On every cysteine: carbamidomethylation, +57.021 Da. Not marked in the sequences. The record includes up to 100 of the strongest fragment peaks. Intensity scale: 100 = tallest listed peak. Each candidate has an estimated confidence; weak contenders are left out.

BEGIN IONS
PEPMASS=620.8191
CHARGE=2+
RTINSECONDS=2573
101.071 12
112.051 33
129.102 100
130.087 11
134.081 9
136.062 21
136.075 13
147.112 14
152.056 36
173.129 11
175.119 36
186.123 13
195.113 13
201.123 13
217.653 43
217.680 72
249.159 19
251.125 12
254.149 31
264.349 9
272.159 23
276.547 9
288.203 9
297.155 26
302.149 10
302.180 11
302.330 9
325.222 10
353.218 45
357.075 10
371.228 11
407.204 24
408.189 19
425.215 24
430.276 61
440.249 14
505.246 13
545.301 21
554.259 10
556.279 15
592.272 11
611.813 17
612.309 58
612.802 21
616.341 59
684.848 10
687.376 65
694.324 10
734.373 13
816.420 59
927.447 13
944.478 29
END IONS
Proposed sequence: (pyro)-QGKQEAADAALR
How sure: firm, 99%
PTMs: cyclisation to pyroglutamate on the N-terminus
Molecular formula: C51H85N17O19
Monoisotopic mass: 1239.6208 Da
Cleavages seen: 8 of 11
Species: Homo sapiens
Measured neutral mass: 1239.624 Da
Stretches of unproven order: Q1-K3
Peak identities:
175.119	y1 +R
288.203	y2 +L
430.276	y4 +AA
545.301	y5 +D
616.341	y6 +A
687.376	y7 +A
816.420	y8 +E
944.478	y9 +Q
297.155	b3 +(pyro)-QGK
425.215	b4 +Q
554.259	b5 +E
927.447	y9-NH3
407.204	b4-H2O
408.189	b4-NH3
611.813	prec-H2O(2+)
612.309	prec-NH3(2+)
186.123	GK internal
101.071	Q immonium

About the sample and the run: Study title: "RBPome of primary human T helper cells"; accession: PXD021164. The sample derives from Homo sapiens. The sample was digested using trypsin. Fragmentation: HCD; instrument: Q Exactive HF.